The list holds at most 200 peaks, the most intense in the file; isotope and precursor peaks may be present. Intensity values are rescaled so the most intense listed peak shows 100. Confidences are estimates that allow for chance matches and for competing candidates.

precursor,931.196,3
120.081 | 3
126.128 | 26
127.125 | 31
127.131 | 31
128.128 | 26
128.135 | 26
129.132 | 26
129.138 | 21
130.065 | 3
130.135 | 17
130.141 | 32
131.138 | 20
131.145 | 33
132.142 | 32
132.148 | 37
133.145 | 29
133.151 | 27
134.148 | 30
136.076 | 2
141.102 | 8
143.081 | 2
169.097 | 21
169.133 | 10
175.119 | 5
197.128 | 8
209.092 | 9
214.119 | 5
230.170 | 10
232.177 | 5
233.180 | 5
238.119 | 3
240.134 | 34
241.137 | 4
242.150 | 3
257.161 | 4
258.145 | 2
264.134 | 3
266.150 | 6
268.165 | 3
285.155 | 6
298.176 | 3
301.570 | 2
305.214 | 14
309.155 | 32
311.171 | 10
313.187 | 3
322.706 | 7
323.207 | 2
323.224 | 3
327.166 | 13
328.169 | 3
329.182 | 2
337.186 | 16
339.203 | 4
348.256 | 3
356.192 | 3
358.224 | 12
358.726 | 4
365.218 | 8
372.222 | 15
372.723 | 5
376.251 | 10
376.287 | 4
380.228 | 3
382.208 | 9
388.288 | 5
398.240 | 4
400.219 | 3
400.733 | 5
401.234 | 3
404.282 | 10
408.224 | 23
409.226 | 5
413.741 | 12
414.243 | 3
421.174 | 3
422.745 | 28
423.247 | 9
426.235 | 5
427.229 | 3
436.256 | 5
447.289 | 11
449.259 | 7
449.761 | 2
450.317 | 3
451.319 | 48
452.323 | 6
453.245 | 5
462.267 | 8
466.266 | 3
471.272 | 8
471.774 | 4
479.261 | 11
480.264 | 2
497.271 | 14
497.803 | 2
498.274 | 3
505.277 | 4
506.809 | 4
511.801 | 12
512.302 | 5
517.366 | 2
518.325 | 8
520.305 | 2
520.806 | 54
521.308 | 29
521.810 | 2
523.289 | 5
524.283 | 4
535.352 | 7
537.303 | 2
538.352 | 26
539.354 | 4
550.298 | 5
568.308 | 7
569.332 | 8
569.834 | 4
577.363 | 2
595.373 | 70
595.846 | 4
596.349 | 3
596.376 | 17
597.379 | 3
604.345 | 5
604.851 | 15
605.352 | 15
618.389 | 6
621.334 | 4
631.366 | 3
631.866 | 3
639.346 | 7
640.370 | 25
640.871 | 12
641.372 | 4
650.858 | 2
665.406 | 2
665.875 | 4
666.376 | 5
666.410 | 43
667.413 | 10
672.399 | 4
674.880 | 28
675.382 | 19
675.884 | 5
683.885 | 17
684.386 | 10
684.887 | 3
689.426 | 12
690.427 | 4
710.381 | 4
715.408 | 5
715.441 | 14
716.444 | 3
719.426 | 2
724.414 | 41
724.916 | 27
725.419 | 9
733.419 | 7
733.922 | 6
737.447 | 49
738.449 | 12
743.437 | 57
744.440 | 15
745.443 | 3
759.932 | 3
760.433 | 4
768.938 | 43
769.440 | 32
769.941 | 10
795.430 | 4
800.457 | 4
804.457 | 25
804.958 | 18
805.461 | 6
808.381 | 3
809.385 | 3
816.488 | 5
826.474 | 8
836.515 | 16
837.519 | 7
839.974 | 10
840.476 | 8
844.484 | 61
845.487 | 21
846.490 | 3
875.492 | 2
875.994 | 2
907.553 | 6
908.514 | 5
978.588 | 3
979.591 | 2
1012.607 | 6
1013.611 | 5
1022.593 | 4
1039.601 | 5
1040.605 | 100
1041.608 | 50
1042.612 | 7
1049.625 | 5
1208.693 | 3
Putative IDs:
1. [TMTpro]-AAAM[Oxidation]AATPVPAASVAAAAAAVAAGSK[TMTpro] (0.99)
PTMs: a TMTpro tag on the N-terminus, oxidation on M4 and a TMTpro tag on K26; Elemental formula: C109[13C]14H209N29[15N]4O37S; Organism: Rattus norvegicus; Precursor neutral mass: 2790.566 Da; Order not fixed by the main ion series: M4-V9, P10-A11, A12-A17
Ions assigned: 126.128 [tag reporter]; 127.125 [tag reporter]; 127.131 [tag reporter]; 128.128 [tag reporter]; 128.135 [tag reporter]; 129.132 [tag reporter]; 129.138 [tag reporter]; 130.135 [tag reporter]; 130.141 [tag reporter]; 131.138 [tag reporter]; 131.145 [tag reporter]; 132.142 [tag reporter]; 132.148 [tag reporter]; 133.145 [tag reporter]; 133.151 [tag reporter]; 134.148 [tag reporter]; 214.119 [internal AAA]; 240.134 [internal PAA]; 241.137 [internal PAA isotope]; 242.150 [internal VAA]; 258.145 [internal ASV]; 268.165 [internal VPA]; 285.155 [internal AAAA]; 298.176 [internal TPV]; 305.214 [tag ion]; 313.187 [internal VAAA]; 327.166 [internal PAAS]; 328.169 [internal PAAS isotope]; 329.182 [internal AASV]; 339.203 [internal VPAA]; 348.256 [a1]; 365.218 [internal PVPA]; 376.251 [b1]; 426.235 [internal PAASV]; 436.256 [internal PVPAA]; 447.289 [b2]; 451.319 [y1]; 452.323 [y1 isotope]; 497.271 [internal PAASVA]; 498.274 [internal PAASVA isotope]; 518.325 [b3]; 523.289 [internal PVPAAS]; 538.352 [y2]; 539.354 [y2 isotope]; 577.363 [y3-H2O]; 595.373 [y3]; 596.376 [y3 isotope]; 597.379 [y3 2nd isotope]; 666.410 [y4]; 667.413 [y4 isotope]; 672.399 [y13-H2O 2+]; 737.447 [y5]; 738.449 [y5 isotope]; 743.437 [b6-CH4SO]; 744.440 [b6-CH4SO isotope]; 745.443 [b6-CH4SO 2nd isotope]; 760.433 [y15 2+]; 836.515 [y6]; 837.519 [y6 isotope]; 844.484 [y17 2+]; 907.553 [y7]; 978.588 [y8]; 979.591 [y8 isotope]; 1040.605 [b9-CH4SO]; 1041.608 [b9-CH4SO isotope]; 1042.612 [b9-CH4SO 2nd isotope]; 1049.625 [y9]; 1208.693 [b11-CH4SO]

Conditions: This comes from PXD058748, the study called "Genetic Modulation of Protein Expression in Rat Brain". The sample is from Rattus norvegicus. Experimental condition: material: whole brain. The proteins underwent trypsin digestion. Acquisition: HCD on Orbitrap Fusion.